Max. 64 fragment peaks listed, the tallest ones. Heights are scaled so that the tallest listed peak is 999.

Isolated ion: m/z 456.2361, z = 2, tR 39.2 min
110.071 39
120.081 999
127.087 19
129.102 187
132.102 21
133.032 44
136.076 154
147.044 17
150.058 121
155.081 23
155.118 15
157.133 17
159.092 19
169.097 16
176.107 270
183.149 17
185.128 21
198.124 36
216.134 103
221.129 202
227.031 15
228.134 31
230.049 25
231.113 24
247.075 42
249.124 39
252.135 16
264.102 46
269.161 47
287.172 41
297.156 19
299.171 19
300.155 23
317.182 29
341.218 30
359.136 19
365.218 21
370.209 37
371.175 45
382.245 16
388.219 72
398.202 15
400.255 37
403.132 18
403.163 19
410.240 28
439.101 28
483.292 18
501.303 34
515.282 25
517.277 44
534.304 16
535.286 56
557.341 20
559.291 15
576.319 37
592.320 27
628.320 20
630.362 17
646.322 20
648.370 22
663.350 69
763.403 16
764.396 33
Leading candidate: FTSKALNM (very high)
Mods: none | Chemical formula: C40H66N10O12S | Intensity explained: 62% | Protein's organism: Homo sapiens | Precursor neutral mass: 910.458 Da
Labelled peaks: 120.08 Imm-F; 221.13 a2; 150.06 y1; 216.13 int. SK; 388.22 int. TSKA; 663.35 y6; 535.29 b5; 269.16 int. SKA-H2O; 264.10 y2; 517.28 b5-H2O; 247.08 y2-NH3; 287.17 int. SKA; 249.12 b2; 576.32 y5; 400.26 int. SKAL; 198.12 int. SK-H2O; 764.40 y7; 228.13 int. LN; 317.18 int. TSK; 231.11 b2-H2O; 648.37 b6; 185.13 int. AL; 646.32 y6-NH3; 299.17 int. ALN; 630.36 b6-H2O; 157.13 int. AL-CO; 559.29 y5-NH3

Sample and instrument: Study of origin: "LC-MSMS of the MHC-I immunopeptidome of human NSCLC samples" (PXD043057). Organism: Homo sapiens. Frozen tumor tissue homogenized in CHAPS lysis buffer; MHC I complexes immunoprecipitated with W6/32 antibody beads, acid-eluted, peptides desalted on C18 stage tips; label-free nanoLC-MS/MS (C18, positive mode) on Q Exactive HF or Orbitrap Exploris 480. The sample: material: lung tumor tissue; clinical group: non-small cell lung carcinoma; extract: MHC class I immunoprecipitation (W6/32), eluted peptides. Take into account that no protease digestion was applied to these peptides.